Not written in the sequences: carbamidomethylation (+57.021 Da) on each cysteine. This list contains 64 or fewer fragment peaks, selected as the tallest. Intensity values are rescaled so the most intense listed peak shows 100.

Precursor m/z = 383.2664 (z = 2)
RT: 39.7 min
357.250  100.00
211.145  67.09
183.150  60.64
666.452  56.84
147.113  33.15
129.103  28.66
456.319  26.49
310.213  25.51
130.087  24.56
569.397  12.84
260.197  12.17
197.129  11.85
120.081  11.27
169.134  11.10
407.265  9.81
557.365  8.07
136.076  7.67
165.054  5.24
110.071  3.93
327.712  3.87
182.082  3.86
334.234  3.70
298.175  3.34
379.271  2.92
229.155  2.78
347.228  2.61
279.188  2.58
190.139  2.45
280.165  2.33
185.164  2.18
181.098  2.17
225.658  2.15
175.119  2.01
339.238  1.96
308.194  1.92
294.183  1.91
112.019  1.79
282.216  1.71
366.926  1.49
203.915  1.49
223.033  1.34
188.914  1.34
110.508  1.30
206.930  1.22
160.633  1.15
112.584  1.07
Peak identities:
129.103	y1-H2O
130.087	y1-NH3
147.113	y1
169.134	a2
183.150	internal-PL-CO
197.129	b2
211.145	internal-PL
260.197	y2
282.216	a3
310.213	b3
339.238	y3-H2O
357.250	y3
407.265	internal-PLVP
456.319	y4
569.397	y5
666.452	y6
Leading candidate: VPLVPLK
Match probability: 99%
Modifications: none; Formula: C38H68N8O8; Calculated mass: 764.5160 Da; Backbone bonds with an ion: 6 of 6; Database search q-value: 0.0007; Protein: Lipoprotein (TPE_2796, S6A2D3); Observed mass: 764.518 Da

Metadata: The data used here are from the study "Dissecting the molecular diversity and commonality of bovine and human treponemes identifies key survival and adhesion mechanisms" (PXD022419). Sample details: organism: Treponema pedis; material: cell pellet. Digest: trypsin. Run on Q Exactive.